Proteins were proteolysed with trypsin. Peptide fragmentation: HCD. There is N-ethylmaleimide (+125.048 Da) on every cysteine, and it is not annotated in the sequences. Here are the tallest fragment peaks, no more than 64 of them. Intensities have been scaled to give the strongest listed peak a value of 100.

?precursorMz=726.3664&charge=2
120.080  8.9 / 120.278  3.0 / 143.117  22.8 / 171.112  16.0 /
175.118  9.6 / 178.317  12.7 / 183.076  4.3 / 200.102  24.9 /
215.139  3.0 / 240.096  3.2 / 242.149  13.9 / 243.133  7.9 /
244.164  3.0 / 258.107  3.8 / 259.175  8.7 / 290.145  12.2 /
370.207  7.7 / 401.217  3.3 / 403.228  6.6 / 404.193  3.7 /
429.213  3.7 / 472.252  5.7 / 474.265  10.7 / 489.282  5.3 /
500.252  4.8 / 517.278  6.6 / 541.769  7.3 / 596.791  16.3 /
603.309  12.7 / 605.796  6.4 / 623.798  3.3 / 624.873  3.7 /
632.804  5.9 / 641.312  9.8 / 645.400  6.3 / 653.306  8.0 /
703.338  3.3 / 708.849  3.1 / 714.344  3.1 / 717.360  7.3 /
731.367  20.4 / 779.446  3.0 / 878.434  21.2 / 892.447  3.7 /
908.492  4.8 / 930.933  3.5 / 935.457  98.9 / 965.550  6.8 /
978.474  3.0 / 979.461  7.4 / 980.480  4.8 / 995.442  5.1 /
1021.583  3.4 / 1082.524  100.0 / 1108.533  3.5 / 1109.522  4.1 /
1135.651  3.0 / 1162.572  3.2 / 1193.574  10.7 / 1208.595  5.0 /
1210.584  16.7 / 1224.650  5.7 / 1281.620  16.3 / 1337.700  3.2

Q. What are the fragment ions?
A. imm F (120.080), a2+ (143.117), b2+ (171.112), y1+ (175.118), AQ internal (200.102), QE-H2O internal (240.096), b3+ (242.149), QE internal (258.107), y2+ (290.145), b4+ (370.207), y3+ (403.228), AQFG internal (404.193), y4+ (474.265), a5+ (489.282), b5-NH3+ (500.252), b5+ (517.278), y9++ (541.769), y10-H2O++ (596.791), y5+ (603.309), y10++ (605.796), y11-NH3++ (632.804), y11++ (641.312), y6-NH3+ (714.344), p-H2O++ (717.360), y6+ (731.367), y7+ (878.434), y8+ (935.457), b9+ (978.474), y9+ (1082.524), y10+ (1210.584), y11+ (1281.620)

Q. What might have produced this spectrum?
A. GIAQFGFQEAIDR
Probability correct: 99%